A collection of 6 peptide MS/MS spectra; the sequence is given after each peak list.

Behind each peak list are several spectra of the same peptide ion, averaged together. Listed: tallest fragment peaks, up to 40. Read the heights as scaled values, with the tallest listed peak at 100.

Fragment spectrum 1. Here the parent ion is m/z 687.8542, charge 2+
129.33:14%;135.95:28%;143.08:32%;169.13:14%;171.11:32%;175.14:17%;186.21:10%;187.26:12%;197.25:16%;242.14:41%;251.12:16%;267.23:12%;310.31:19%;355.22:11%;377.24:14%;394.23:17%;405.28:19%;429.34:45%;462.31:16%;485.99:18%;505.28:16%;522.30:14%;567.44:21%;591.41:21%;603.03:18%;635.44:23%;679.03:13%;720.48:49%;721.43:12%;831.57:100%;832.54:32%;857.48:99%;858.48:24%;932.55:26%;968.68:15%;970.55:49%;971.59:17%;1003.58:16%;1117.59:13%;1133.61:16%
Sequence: GLAYLHEESSIR [confident, 99%]
Identified fragments: 175.14 y1, 462.31 y4, 591.41 y5, 720.48 y6, 857.48 y7, 429.34 y7++, 970.55 y8, 485.99 y8++, 1133.61 y9, 567.44 y9++, 603.03 y10++, 171.11 b2, 242.14 b3, 405.28 b4, 143.08 a2, 377.24 a4, 679.03 parent-H2O++, 721.43 y6 13C, 858.48 y7 13C, 971.59 y8 13C

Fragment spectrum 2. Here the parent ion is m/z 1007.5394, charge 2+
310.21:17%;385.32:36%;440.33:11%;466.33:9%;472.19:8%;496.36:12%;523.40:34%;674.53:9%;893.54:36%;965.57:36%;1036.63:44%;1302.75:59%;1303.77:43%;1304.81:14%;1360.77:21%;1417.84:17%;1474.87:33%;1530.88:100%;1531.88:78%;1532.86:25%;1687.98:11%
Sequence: ITLGVGGGGPGLAAQLEQGYR [probable, 90%]
Identified fragments: 893.54 y7, 1302.75 y12, 1530.88 y16, 385.32 b4, 310.21 b3-H2O, 466.33 b5-H2O, 1474.87 b17-NH3, 523.40 y4 or b6-H2O, 1303.77 y12 13C, 1531.88 y16 13C

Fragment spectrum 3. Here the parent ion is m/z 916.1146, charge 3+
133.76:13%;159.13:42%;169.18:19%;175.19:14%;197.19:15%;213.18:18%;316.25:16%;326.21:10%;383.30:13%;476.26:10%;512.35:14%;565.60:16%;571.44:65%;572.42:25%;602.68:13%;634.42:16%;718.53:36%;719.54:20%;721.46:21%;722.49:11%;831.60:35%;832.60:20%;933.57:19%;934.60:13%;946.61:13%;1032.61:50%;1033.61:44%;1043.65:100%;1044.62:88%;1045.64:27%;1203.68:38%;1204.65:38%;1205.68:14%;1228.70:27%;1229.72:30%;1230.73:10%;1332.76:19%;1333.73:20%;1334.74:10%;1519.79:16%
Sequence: GSAPLHASPDVPVWEC[Carbamidomethyl]PDLFPVAER [confident, 99%]
Identified fragments: 175.19 y1, 571.44 y5, 718.53 y6, 831.60 y7, 946.61 y8, 1043.65 y9, 1203.68 y10, 602.68 y10++, 1332.76 y11, 634.42 b7, 721.46 b8, 933.57 b10, 1032.61 b11, 565.60 b12++, 1228.70 b13, 159.13 W immonium, 572.42 y5 13C, 719.54 y6 13C, 722.49 b8 13C, 832.60 y7 13C, 934.60 b10 13C

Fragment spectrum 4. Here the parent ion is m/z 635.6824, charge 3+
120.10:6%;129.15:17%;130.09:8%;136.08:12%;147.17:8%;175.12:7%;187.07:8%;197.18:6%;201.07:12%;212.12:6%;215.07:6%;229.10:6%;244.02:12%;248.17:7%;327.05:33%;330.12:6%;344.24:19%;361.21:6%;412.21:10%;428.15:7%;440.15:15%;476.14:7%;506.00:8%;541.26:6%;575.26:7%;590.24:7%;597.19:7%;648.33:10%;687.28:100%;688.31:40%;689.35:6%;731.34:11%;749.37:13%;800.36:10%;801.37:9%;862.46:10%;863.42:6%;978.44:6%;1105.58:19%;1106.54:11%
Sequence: KLSVGYTLDQIPNDITK [confident, 99%]
Identified fragments: 147.17 y1, 248.17 y2, 361.21 y3, 476.14 y4, 590.24 y5, 687.28 y6, 800.36 y7, 428.15 b4, 648.33 b6, 749.37 b7, 862.46 b8, 1105.58 b10, 129.15 y1-H2O, 731.34 b7-H2O, 344.24 y6++ or y3-NH3, 136.08 Y immonium, 688.31 y6 13C, 863.42 b8 13C, 1106.54 b10 13C

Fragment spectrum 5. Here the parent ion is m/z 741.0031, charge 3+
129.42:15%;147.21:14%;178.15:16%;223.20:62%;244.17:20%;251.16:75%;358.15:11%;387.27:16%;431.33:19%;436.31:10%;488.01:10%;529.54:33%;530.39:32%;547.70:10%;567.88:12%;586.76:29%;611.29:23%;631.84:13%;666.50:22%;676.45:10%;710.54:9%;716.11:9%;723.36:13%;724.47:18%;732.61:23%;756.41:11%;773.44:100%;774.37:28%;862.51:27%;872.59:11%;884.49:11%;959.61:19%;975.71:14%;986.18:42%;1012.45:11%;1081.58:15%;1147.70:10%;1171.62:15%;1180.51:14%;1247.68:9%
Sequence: HLPC[Carbamidomethyl]SHELC[Carbamidomethyl]QSVPGC[Carbamidomethyl]TNPK [confident, 99%]
Identified fragments: 147.21 y1, 244.17 y2, 358.15 y3, 676.45 y6, 773.44 y7, 387.27 y7++, 872.59 y8, 959.61 y9, 1247.68 y11, 986.18 y17++, 251.16 b2, 732.61 b6, 431.33 b7++, 488.01 b8++, 567.88 b9++, 631.84 b10++, 756.41 y7-NH3, 666.50 b11-H2O++, 716.11 b12-H2O++, 223.20 a2, 774.37 y7 13C

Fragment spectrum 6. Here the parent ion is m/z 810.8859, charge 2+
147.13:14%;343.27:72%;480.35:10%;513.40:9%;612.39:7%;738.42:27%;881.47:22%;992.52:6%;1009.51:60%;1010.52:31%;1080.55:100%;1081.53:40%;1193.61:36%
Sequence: LADQLAEAAC[Carbamidomethyl]QSSTR [probable, 90%]
Identified fragments: 738.42 y6, 1009.51 y9, 1080.55 y10, 1193.61 y11, 612.39 b6, 992.52 y9-NH3, 513.40 a5, 1010.52 y9 13C, 1081.53 y10 13C

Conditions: Sample origin: Zea mays. Ion dissociation was performed by HCD. Expect fragment mass errors of up to 0.5 m/z.